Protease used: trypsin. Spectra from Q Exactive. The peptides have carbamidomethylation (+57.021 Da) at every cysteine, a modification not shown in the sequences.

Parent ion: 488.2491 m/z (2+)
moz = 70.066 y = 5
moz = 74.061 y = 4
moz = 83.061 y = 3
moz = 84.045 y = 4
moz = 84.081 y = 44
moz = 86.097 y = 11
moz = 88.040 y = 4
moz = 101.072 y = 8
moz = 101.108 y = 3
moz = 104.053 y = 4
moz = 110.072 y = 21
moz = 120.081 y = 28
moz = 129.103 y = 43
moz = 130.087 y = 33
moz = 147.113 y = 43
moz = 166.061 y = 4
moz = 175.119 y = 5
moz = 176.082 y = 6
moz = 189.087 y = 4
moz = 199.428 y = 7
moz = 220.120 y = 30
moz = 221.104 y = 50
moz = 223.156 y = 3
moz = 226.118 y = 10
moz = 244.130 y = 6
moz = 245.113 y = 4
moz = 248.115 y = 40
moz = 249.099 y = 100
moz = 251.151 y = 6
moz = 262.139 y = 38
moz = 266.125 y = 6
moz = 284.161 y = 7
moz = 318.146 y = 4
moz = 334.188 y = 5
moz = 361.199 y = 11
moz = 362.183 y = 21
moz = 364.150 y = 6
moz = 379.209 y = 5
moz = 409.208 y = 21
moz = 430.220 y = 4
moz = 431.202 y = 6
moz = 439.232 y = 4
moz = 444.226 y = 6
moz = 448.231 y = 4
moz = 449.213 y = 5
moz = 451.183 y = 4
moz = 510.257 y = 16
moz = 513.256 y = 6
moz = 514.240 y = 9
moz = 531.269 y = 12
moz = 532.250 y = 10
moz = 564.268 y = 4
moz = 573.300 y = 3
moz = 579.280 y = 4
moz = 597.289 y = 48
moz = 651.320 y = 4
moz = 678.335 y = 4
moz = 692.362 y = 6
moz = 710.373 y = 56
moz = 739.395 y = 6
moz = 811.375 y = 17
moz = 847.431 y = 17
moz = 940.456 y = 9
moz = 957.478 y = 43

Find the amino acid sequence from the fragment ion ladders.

The uncharged mass of the precursor at m/z 488.2491 (2+) is 974.484 Da.

Stepping through the y ions from the C-terminus, beginning from water plus a proton (19.018):
y1 147.113: +128.095 = K
y2 262.139: +115.026 = D
y3 409.208: +147.069 = F
y4 510.257: +101.049 = T
y5 597.289: +87.032 = S
y6 710.373: +113.084 = L/I
y7 847.431: +137.058 = H
From the final y ion to the full peptide (MH+): 128.06 = Q

The b ions, taken from the N-terminus, build up from a proton (1.007):
b2 266.125: +265.118 = a gap (could be H + Q, in either order)
b3 379.209: +113.084 = L/I

The peptide assignment is QHLSTFDK, for which the calculated mass is 974.482 Da. The steps do not tell L from I, so the letters chosen there are not shown by the ladders.

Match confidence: confident, 99%
Assigned peaks: 249.099 -> b2-NH3; 710.373 -> y6; 597.289 -> y5; 84.081 -> immonium K-NH3; 147.113 -> y1; 129.103 -> y1-H2O; 248.115 -> b2-H2O; 262.139 -> y2; 130.087 -> y1-NH3; 120.081 -> immonium F; 362.183 -> b3-NH3; 110.072 -> immonium H; 409.208 -> y3; 811.375 -> b7-H2O; 847.431 -> y7; 510.257 -> y4; 86.097 -> immonium L/I; 361.199 -> b3-H2O; 101.072 -> a1; 251.151 -> int. HL; 692.362 -> y6-H2O; 364.150 -> int. TFD; 266.125 -> b2; 244.130 -> y2-H2O; 379.209 -> b3; 449.213 -> b4-NH3; 84.045 -> immonium Q-NH3; 74.061 -> immonium T; 439.232 -> int. HLST; 579.280 -> y5-H2O; 88.040 -> immonium D; 451.183 -> int. STFD; 448.231 -> b4-H2O; 189.087 -> int. ST; 245.113 -> y2-NH3; 223.156 -> int. HL-CO; 101.108 -> immonium K